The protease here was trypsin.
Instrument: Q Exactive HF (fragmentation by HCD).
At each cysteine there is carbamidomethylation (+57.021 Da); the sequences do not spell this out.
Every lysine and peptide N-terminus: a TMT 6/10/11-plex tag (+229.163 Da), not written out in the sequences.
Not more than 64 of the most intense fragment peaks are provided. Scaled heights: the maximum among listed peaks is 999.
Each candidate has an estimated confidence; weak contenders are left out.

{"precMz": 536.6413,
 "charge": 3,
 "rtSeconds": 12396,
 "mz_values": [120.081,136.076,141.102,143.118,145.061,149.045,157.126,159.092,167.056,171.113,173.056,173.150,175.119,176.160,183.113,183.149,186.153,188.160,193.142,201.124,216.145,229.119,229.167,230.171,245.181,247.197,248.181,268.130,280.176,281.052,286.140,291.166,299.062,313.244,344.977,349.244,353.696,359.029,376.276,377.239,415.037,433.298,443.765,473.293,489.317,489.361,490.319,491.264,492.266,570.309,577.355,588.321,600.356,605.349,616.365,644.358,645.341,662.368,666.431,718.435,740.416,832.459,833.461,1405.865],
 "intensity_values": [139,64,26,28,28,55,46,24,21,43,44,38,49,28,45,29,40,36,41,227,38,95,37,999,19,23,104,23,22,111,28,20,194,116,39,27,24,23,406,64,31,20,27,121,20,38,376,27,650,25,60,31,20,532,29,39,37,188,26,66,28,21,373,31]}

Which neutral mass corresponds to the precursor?
Computed: 1606.902 Da. Method: (m/z − 1.00728) × 3.

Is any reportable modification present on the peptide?
Nope.

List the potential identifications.
FDLLDLGDNK, 99%

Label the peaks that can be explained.
immonium F 120.081; int LG-CO 143.118; int GD-CO 145.061; int LG 171.113; int GD 173.056; int DL-CO 201.124; int DL 229.119; cleaved tag 230.171; int DLG 286.140; a1 349.244; y1 376.276; b1 377.239; y2-NH3 473.293; y2 490.319; b2 492.266; a3 577.355; y3-NH3 588.321; b3 605.349; y4-H2O 644.358; y4-NH3 645.341; y4 662.368; b4 718.435; b5 833.461

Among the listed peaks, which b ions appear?
b1, b2, b3, b4 and b5.

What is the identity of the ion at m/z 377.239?
Ion b1 is the peak at m/z 377.239: the first residue (F), charge 1+.

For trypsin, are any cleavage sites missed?
There are none.